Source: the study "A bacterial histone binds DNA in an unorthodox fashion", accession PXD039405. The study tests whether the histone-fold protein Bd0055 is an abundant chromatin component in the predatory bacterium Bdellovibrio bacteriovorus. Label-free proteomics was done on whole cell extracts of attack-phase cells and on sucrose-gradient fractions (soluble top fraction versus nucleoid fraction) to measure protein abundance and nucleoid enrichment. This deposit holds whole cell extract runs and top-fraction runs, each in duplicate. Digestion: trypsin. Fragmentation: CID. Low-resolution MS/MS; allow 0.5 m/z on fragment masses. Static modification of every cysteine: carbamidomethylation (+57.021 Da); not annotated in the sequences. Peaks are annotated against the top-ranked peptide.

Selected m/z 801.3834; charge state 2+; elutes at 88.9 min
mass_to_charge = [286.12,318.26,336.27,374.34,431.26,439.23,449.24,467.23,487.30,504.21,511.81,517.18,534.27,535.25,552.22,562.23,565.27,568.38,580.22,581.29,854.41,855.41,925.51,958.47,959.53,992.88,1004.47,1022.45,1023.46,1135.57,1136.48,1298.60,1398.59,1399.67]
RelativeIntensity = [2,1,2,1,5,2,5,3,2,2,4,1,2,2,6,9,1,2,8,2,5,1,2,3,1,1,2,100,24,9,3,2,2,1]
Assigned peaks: 286.12 b3-H2O | 439.23 a4 | 449.24 b4-H2O | 467.23 b4 | 511.81 y10++ | 552.22 a5 | 562.23 b5-H2O | 565.27 y5 | 580.22 b5 | 581.29 b5 M+1 | 854.41 y8 | 855.41 y8 M+1 | 1004.47 y10-H2O | 1022.45 y10 | 1023.46 y10 M+1 | 1135.57 y11 | 1136.48 y11 M+1 | 1298.60 y12 | 1398.59 b13 | 1399.67 b13 M+1
Call: MTAYLPASSDM[+15.9949]TIGK
Est. probability: 99%
Modified residues: oxidation on M11
Calculated monoisotopic mass: 1600.7477 Da
Error: +2.8 ppm
Cleavages seen: 6 of 14
Protein's organism: Bdellovibrio bacteriovorus
Precursor neutral mass: 1600.752 Da
Order taken from the database: M1-A3, P6-A7, S8-D10, M11-I13, G14-K15